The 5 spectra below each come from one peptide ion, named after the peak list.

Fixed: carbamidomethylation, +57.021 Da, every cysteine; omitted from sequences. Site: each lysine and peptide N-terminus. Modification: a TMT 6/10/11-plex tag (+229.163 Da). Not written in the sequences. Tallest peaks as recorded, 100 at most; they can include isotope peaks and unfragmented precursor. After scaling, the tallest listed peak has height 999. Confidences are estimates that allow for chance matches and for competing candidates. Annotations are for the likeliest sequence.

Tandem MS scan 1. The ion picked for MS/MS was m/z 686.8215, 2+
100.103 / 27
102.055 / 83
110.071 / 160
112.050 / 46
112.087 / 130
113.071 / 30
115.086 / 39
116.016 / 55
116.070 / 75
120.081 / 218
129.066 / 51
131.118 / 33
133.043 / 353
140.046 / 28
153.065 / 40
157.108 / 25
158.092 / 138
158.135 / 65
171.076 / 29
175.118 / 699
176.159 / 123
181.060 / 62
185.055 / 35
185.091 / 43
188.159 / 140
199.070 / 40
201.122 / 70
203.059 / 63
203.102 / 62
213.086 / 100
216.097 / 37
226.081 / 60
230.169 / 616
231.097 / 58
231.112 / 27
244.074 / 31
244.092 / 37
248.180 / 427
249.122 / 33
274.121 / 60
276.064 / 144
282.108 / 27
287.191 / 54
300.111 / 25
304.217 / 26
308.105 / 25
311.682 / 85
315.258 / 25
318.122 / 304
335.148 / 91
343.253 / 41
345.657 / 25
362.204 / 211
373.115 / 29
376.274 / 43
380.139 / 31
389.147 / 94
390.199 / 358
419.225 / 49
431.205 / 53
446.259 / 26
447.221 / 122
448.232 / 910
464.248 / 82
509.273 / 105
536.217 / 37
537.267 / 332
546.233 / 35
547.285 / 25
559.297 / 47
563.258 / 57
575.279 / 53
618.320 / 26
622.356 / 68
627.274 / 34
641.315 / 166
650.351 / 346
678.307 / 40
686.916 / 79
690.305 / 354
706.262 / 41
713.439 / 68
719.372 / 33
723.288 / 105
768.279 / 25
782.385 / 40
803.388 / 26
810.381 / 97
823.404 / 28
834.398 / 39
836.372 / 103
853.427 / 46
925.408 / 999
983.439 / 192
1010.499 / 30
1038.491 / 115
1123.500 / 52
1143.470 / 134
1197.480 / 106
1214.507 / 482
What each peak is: 925.408 [b5], 448.232 [y3], 175.118 [y1], 230.169 [whole tag], 390.199 [b1], 133.043 [C(cam) immonium], 650.351 [b3], 537.267 [b2], 318.122 [y2-NH3], 120.081 [F immonium], 362.204 [a1], 983.439 [y7], 276.064 [int(CD)], 158.092 [y1-NH3], 112.087 [R-NH3 immonium], 1038.491 [b6], 509.273 [a2], 723.288 [y5], 836.372 [y6], 810.381 [b4], 389.147 [int(ICD)], 335.148 [y2], 622.356 [a3], 274.121 [int(IC)], 563.258 [y4], 431.205 [y3-NH3], 706.262 [y5-NH3], 678.307 [prec-NH3++], 782.385 [a4], 536.217 [int(FICD)], 546.233 [y4-NH3], 1010.499 [a6], 157.108 [y1-H2O]
Proposed peptide: CFICDICR
Confidence: confident
Alternative assignments: -
Modifications: only the fixed ones
Matched intensity: 60%
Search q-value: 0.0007
Protein: Uncharacterized protein (NEMVEDRAFT_v1g105385, A7S5D2)

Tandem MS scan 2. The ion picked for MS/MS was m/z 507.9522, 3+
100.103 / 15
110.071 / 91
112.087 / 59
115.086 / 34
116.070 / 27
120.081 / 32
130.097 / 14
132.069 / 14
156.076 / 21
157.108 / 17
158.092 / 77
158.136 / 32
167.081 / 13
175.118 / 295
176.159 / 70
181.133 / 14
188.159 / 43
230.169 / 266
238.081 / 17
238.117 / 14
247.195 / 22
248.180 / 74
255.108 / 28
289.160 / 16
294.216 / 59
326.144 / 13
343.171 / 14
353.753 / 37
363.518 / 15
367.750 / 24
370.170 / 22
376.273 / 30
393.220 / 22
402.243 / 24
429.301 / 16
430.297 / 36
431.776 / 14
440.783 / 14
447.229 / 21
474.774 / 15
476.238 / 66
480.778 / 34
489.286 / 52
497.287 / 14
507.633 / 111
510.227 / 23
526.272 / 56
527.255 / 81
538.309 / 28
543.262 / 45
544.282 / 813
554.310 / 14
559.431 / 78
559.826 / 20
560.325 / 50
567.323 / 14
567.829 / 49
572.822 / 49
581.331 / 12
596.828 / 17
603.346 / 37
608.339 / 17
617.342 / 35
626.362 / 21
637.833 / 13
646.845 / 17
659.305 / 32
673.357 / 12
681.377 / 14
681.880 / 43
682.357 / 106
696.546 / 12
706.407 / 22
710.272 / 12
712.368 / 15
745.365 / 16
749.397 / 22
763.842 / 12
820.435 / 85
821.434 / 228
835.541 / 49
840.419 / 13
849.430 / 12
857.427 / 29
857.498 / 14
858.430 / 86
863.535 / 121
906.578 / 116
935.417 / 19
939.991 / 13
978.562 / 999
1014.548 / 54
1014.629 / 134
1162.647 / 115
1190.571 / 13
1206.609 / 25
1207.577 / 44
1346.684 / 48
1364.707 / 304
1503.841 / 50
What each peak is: 978.562 [b4], 544.282 [y5], 175.118 [y1], 230.169 [whole tag], 863.535 [b3], 1162.647 [b6], 527.255 [y5-NH3], 559.431 [a1], 158.092 [y1-NH3], 112.087 [R-NH3 immonium], 294.216 [b1++], 526.272 [y5-H2O], 835.541 [a3], 572.822 [b6-H2O++], 617.342 [b7++], 480.778 [b4-H2O++], 120.081 [F immonium], 659.305 [y6], 538.309 [b5++], 367.750 [b2++], 370.170 [int(PSAN)], 447.229 [y4], 935.417 [y8], 157.108 [y1-H2O], 608.339 [b7-H2O++], 289.160 [y2], 343.171 [y3-NH3]
Proposed peptide: KFEDPSANR
Confidence: confident
Alternative assignments: -
Modifications: only the fixed ones
Matched intensity: 54%
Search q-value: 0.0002
Protein: Pseudouridylate synthase 1 homolog (NEMVEDRAFT_v1g32495, A7RII9)

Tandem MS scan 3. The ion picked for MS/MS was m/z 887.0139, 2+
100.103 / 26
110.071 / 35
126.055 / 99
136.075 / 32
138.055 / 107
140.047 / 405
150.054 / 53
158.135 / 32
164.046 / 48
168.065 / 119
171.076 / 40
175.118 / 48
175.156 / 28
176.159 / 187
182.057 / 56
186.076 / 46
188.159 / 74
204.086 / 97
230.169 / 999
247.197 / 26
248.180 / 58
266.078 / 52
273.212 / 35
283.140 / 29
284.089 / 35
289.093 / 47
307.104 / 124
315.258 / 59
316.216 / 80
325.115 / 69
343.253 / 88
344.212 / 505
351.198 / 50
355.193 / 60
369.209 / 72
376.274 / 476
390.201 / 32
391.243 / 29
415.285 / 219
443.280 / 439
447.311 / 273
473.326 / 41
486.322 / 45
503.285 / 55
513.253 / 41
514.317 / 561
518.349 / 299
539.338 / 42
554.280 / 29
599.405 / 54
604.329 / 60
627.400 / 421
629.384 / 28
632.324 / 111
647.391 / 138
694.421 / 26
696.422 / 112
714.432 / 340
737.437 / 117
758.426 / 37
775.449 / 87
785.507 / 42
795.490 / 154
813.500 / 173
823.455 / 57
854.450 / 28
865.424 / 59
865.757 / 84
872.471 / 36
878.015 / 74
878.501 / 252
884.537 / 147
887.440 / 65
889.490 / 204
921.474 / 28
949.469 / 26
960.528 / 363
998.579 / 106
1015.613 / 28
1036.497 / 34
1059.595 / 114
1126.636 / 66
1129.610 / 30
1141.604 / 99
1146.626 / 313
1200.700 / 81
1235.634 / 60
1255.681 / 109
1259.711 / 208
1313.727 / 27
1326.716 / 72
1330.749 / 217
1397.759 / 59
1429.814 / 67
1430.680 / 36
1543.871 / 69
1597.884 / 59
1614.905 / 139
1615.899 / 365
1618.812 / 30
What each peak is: 230.169 [whole tag], 514.317 [b3], 344.212 [b1], 376.274 [y1], 443.280 [b2], 627.400 [b4], 960.528 [y7], 714.432 [b5], 1146.626 [y9], 518.349 [y3], 447.311 [y2], 878.501 [prec-NH3++], 415.285 [a2], 1330.749 [y11], 1259.711 [y10], 889.490 [y6], 813.500 [b6], 795.490 [b6-H2O], 884.537 [b7], 647.391 [y4], 1059.595 [y8], 696.422 [b5-H2O], 1255.681 [b10], 998.579 [b8], 775.449 [y5], 316.216 [a1], 878.015 [prec-H2O++], 1326.716 [b11], 1429.814 [y12], 1126.636 [b9], 1397.759 [b12], 599.405 [a4], 486.322 [a3], 785.507 [a6], 758.426 [y5-NH3], 872.471 [y6-NH3], 1129.610 [y9-NH3], 629.384 [y4-H2O], 1313.727 [y11-NH3]
Proposed peptide: NVALSVANQEAAK
Confidence: confident
Alternative assignments: -
Modifications: only the fixed ones
Matched intensity: 65%
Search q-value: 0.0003

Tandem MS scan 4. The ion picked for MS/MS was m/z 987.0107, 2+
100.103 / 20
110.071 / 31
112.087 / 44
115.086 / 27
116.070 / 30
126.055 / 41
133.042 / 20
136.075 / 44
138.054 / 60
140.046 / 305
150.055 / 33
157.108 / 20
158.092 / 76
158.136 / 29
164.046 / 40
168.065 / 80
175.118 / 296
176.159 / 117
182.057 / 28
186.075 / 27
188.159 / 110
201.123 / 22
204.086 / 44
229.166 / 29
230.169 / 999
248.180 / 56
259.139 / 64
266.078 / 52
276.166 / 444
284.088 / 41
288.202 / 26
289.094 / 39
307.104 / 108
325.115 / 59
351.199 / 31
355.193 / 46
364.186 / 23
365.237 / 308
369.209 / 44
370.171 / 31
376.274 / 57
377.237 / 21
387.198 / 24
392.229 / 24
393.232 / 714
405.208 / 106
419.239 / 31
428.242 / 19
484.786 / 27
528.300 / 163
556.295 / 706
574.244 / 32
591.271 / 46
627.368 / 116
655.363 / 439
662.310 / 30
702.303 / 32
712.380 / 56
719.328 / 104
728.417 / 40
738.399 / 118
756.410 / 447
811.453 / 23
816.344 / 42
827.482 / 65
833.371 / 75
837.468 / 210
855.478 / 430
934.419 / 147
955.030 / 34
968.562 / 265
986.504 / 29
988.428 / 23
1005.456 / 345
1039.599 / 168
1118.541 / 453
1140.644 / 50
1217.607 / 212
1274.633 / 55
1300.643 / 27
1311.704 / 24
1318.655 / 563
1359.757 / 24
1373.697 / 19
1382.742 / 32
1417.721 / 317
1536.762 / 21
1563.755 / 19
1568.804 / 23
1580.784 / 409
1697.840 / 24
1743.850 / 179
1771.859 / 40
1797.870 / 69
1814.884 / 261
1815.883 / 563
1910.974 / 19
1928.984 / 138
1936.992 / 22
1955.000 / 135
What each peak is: 230.169 [whole tag], 393.232 [b1], 556.295 [b2], 1318.655 [y13], 1118.541 [y11], 756.410 [b4], 276.166 [y2], 655.363 [b3], 855.478 [b5], 1580.784 [y15], 1005.456 [y10], 1417.721 [y14], 365.237 [a1], 175.118 [y1], 968.562 [b6], 1217.607 [y12], 837.468 [b5-H2O], 1039.599 [b7], 528.300 [a2], 934.419 [y9], 738.399 [b4-H2O], 627.368 [a3], 405.208 [y3], 719.328 [y7], 158.092 [y1-NH3], 833.371 [y8], 827.482 [a5], 259.139 [y2-NH3], 1140.644 [b8], 591.271 [y5], 136.075 [Y immonium], 112.087 [R-NH3 immonium], 816.344 [y8-NH3], 728.417 [a4], 1382.742 [b11], 574.244 [y5-NH3], 702.303 [y7-NH3], 662.310 [y6], 1300.643 [y13-H2O], 1311.704 [b10], 387.198 [y3-H2O], 1697.840 [b14], 1568.804 [b13], 364.186 [int(YVT)], 201.123 [int(VT)], 157.108 [y1-H2O], 1563.755 [y15-NH3]
Proposed peptide: YYVTVIATNGAGEETR
Confidence: confident
Alternative assignments: -
Modifications: only the fixed ones
Matched intensity: 73%
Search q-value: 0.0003
Protein: Fibronectin type-III domain-containing protein (NEMVEDRAFT_v1g242265, A7S1W3)

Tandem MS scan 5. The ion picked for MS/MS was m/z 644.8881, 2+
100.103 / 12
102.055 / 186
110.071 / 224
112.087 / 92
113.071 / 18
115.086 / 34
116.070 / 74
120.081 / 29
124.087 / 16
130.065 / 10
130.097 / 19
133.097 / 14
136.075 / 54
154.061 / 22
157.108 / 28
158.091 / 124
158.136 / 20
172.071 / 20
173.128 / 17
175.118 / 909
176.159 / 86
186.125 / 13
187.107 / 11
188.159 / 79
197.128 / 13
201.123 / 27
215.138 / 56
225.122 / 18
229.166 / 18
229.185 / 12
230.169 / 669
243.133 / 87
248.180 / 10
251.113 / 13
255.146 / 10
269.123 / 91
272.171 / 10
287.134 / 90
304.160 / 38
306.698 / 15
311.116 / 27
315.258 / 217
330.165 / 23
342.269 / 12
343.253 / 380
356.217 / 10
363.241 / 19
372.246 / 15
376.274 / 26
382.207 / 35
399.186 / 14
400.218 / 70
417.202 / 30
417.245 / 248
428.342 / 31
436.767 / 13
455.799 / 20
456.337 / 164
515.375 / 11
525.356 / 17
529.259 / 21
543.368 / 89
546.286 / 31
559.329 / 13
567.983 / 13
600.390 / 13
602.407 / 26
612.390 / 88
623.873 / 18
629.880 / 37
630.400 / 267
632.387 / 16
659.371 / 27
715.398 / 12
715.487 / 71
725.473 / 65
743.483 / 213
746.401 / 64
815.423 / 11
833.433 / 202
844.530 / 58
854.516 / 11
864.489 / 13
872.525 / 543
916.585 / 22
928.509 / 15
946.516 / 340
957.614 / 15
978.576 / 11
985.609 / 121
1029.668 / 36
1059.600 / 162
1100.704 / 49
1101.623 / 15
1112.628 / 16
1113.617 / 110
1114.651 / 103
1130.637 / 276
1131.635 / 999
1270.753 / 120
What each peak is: 175.118 [y1], 230.169 [whole tag], 872.525 [b6], 343.253 [b1], 946.516 [y8], 630.400 [b4], 417.245 [y3], 315.258 [a1], 743.483 [b5], 833.433 [y7], 102.055 [E immonium], 456.337 [b2], 158.091 [y1-NH3], 985.609 [b7], 1114.651 [b8], 112.087 [R-NH3 immonium], 287.134 [y2-NH3], 543.368 [b3], 612.390 [b4-H2O], 243.133 [int(IE)], 715.487 [a5], 400.218 [y3-NH3], 725.473 [b5-H2O], 746.401 [y6], 844.530 [a6], 215.138 [int(IE-CO)], 304.160 [y2], 546.286 [y4], 428.342 [a2], 157.108 [y1-H2O], 659.371 [y5], 201.123 [int(LS)], 602.407 [a4], 330.165 [int(SIE)], 529.259 [y4-NH3], 225.122 [int(IE-H2O)], 525.356 [b3-H2O], 173.128 [int(LS-CO)], 957.614 [a7], 928.509 [y8-H2O], 815.423 [y7-H2O], 515.375 [a3], 854.516 [b6-H2O], 356.217 [int(IEL)]
Proposed peptide: LLSSIELER
Confidence: confident
Alternative assignments: -
Modifications: only the fixed ones
Matched intensity: 65%
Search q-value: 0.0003
Protein: Mab21-like 3 (NEMVEDRAFT_v1g246073, A7SLQ5)

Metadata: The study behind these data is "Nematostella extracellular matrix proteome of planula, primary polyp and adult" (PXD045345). The sample was prepared from Nematostella vectensis. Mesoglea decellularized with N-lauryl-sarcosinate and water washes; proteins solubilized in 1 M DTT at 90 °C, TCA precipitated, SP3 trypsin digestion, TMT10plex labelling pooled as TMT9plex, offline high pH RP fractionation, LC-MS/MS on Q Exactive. The sample was digested using trypsin. The measurements were made on Q Exactive.